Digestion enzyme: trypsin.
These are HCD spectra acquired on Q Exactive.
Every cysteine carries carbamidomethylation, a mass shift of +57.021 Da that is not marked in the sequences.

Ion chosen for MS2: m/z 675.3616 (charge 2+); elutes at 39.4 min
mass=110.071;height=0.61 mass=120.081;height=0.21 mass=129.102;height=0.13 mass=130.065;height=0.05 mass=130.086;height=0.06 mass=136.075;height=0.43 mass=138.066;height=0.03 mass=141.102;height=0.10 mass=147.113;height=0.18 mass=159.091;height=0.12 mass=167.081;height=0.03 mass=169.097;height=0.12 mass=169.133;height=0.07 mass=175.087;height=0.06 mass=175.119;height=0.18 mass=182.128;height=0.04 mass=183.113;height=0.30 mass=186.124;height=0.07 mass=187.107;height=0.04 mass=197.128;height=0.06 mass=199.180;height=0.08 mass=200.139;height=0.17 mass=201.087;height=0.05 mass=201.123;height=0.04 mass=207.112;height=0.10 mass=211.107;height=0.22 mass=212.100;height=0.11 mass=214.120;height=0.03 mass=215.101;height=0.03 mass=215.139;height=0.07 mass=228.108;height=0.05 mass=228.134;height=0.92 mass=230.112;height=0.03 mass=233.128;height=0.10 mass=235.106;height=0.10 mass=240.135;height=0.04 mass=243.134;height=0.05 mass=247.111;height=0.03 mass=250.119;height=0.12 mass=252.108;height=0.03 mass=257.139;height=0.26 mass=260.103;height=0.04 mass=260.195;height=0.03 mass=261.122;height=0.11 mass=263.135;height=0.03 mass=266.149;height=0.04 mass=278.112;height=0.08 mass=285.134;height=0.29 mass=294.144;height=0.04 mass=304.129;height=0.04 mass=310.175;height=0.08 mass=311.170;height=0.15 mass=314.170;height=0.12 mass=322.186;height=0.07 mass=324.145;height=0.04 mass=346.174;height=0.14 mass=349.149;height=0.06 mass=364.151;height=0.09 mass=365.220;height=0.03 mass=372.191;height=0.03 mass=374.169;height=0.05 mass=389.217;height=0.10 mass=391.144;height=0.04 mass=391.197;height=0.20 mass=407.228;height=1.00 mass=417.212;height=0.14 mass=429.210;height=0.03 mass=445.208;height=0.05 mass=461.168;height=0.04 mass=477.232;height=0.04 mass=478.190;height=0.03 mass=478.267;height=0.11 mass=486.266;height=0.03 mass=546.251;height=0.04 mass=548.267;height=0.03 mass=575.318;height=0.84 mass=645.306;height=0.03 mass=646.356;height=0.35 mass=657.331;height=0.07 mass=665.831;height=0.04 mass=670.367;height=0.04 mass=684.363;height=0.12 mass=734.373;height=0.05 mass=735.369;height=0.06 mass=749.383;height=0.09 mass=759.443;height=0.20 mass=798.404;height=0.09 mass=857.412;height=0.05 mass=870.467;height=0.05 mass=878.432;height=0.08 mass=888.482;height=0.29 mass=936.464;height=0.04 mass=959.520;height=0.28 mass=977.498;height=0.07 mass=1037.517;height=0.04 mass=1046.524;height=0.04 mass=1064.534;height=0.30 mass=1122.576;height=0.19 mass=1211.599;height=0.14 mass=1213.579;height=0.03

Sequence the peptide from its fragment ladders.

The precursor m/z of 675.3616 at charge 2+ translates to a neutral mass of 1348.709 Da.

Reading the y ions from the C-terminus, with water plus a proton (19.018) as the start:
y1 147.113: +128.095 = K
y2 310.175: +163.062 = Y
y3 407.228: +97.053 = P
y4 478.267: +71.039 = A
y5 575.318: +97.051 = P
y6 646.356: +71.038 = A
y7 759.443: +113.087 = L/I
y8 888.482: +129.039 = E
y9 959.520: +71.038 = A
y10 1122.576: +163.056 = Y
The last y ion falls 227.14 short of MH+, which corresponds to a gap, perhaps A + R, or L/I + N, or Q + V

In the b series, reading runs from the N-terminus and begins at a proton (1.007):
b2 228.134: +227.127 = a gap, perhaps A + R, or L/I + N, or Q + V
b3 391.197: +163.063 = Y

So far the sequence reads <gap 227.127>YAELAPAPYK, with masses in place of the unread parts. L is written for L/I.

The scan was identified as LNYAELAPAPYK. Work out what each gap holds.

227.127 Da is LN, whose residues add up to 227.127.
Peptide mass: 1348.703 Da (calculated).

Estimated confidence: very high, 99%
What each peak is:
147.113  y(1) +K
310.175  y(2) +Y
407.228  y(3) +P
478.267  y(4) +A
575.318  y(5) +P
646.356  y(6) +A
759.443  y(7) +L
888.482  y(8) +E
959.520  y(9) +A
1122.576  y(10) +Y
228.134  b(2) +LN
391.197  b(3) +Y
129.102  y(1)-H2O
130.086  y(1)-NH3
389.217  y(3)-H2O
870.467  y(8)-H2O
211.107  b(2)-NH3
374.169  b(3)-NH3
445.208  b(4)-NH3
200.139  a(2)
141.102  AP-CO internal
169.097  AP internal
201.087  AE internal
207.112  YA-CO internal
215.139  EL-CO internal
233.128  PY-CO internal
235.106  YA internal
240.135  APA internal
243.134  EL internal
250.119  NY-CO internal
261.122  PY internal
266.149  PAP internal
278.112  NY internal
314.170  AEL internal
349.149  NYA internal
364.151  YAE internal
429.210  PAPY internal
477.232  YAEL internal
478.190  NYAE internal
136.075  immonium Y